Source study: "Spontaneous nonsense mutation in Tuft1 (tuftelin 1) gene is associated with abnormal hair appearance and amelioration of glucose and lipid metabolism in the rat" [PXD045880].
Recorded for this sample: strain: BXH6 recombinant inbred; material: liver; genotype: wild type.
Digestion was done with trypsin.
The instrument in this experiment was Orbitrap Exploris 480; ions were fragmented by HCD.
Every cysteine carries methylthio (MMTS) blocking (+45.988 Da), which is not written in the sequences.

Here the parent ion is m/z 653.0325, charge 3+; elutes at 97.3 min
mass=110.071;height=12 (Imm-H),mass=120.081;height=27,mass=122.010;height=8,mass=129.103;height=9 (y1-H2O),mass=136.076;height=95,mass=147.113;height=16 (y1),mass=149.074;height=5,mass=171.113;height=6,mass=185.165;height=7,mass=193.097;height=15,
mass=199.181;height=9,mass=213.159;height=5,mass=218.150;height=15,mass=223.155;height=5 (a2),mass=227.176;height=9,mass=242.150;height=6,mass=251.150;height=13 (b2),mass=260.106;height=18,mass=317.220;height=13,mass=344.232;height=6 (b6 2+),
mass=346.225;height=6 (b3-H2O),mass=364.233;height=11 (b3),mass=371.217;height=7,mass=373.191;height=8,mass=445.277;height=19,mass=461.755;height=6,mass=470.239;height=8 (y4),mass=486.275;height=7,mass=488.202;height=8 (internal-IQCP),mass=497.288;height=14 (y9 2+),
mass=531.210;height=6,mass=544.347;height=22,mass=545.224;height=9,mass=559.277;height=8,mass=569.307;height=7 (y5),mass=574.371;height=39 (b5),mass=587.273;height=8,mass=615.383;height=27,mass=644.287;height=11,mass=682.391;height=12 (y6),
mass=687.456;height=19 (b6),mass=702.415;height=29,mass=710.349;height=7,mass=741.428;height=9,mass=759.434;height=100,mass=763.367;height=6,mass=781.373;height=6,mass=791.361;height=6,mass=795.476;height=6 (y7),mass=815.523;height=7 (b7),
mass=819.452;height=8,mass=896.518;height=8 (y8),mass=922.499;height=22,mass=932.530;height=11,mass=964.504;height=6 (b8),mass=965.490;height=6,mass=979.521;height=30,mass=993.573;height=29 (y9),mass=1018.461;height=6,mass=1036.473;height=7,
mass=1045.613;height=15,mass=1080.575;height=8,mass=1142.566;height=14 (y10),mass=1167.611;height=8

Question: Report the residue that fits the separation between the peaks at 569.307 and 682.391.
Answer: That is a gap of 113.084, so it matches leucine or isoleucine (L/I) (residue mass 113.084).

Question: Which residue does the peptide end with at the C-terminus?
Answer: K = lysine.

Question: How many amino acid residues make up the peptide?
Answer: Residue count: 17.

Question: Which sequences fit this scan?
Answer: HLLPLIQCPTLIVHGEK, probability 0.99

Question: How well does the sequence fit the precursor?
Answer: Theoretical m/z = 653.0302, thus error = +3.5 ppm.

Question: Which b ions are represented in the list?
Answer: b2, b3, b5, b6, b7 and b8.

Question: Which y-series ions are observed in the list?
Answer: y1, y4, y5, y6, y7, y8, y9 and y10.